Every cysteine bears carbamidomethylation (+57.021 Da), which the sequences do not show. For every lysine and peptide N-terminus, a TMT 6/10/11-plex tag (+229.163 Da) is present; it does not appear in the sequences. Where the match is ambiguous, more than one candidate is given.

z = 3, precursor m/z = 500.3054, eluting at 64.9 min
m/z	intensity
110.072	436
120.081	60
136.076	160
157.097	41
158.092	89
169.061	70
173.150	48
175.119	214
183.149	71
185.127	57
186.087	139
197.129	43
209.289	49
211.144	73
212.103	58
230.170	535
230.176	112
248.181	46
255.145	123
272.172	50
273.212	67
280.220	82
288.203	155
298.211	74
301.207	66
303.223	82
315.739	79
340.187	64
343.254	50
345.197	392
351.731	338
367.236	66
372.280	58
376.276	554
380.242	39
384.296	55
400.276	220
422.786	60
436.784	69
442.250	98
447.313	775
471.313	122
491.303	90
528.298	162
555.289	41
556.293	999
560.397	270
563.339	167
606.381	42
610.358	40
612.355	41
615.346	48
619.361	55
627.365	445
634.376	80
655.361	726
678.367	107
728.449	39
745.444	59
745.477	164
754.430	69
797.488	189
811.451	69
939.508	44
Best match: DPNVVGQLAK, probability 0.99
Modified residues: only the fixed ones; Chemical formula: C61[13C]8H117N15[15N]2O19; Calculated monoisotopic mass: 1497.8921 Da; Cleavages seen: 9 of 9; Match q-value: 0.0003; Taxon: Homo sapiens; Observed mass: 1497.894 Da
Fragment matches: int(VG) = 157.097 | int(GQ-CO) = 158.092 | int(LA) = 185.127 | int(GQ) = 186.087 | int(PN) = 212.103 | cleaved tag = 230.170 | b1 = 345.197 | y1 = 376.276 | b2 = 442.250 | y2 = 447.313 | a3 = 528.298 | b3 = 556.293 | y3 = 560.397 | a4 = 627.365 | b4 = 655.361 | y5-NH3 = 728.449 | y5 = 745.477 | b5 = 754.430 | b6 = 811.451 | b7 = 939.508

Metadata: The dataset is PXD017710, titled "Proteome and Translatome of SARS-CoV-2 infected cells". This sample is of Homo sapiens origin. Experimental condition: run type: fraction series; material: cells; fraction: 5. Digestion: trypsin. Peptides were fragmented with HCD and the spectra were recorded on Q Exactive HF.